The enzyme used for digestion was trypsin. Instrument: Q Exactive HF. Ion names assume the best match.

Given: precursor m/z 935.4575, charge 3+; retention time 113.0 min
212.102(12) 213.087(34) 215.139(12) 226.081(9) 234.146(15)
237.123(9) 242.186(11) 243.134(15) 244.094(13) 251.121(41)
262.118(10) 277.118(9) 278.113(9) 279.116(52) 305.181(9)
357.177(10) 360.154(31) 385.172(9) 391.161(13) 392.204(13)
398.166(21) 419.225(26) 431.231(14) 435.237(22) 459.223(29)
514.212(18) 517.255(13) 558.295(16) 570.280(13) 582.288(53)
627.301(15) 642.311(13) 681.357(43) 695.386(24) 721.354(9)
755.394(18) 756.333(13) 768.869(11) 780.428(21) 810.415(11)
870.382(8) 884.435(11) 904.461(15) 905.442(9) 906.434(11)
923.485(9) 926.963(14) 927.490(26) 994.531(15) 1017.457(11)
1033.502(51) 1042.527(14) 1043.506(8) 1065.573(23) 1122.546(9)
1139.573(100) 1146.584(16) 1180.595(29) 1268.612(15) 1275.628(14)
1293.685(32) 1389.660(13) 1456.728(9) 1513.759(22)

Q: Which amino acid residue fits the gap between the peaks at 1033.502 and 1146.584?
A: A difference of 113.082 is observed; it matches leucine or isoleucine (L/I), residue mass 113.084.

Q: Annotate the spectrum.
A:
* 213.087 = internal PD
* 215.139 = internal EL-CO
* 226.081 = internal EN-H2O
* 234.146 = y2
* 242.186 = internal IK
* 243.134 = internal EL
* 244.094 = internal EN
* 251.121 = a2
* 262.118 = internal NF
* 277.118 = internal FE
* 278.113 = internal YN
* 279.116 = b2
* 305.181 = y3
* 357.177 = internal LEN
* 360.154 = internal PDF
* 385.172 = internal PSAE
* 391.161 = internal ENF
* 392.204 = b3
* 419.225 = y4
* 459.223 = internal PDFV
* 514.212 = internal PSAEE
* 517.255 = b9++
* 558.295 = internal PDFVV
* 582.288 = y5
* 627.301 = internal PSAEEL
* 681.357 = y6
* 721.354 = internal PDFVVY
* 768.869 = b13++
* 780.428 = y7
* 904.461 = b8
* 927.490 = y8
* 1033.502 = b9
* 1042.527 = y9
* 1122.546 = y10-NH3
* 1139.573 = y10
* 1146.584 = b10
* 1268.612 = y11
* 1275.628 = b11
* 1389.660 = b12

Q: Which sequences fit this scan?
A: MFIKPSAEELENFEPDFVVYNASK, very strong

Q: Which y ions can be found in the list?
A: y2, y3, y4, y5, y6, y7, y8, y9, y10 and y11.

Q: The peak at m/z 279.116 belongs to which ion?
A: The m/z 279.116 peak is b2, meaning the first 2 residues (MF), charge 1+.

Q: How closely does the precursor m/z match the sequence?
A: Calc. m/z 935.4544, error +3.3 ppm.

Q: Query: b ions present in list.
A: b2, b3, b8, b9, b10, b11, b12 and b13.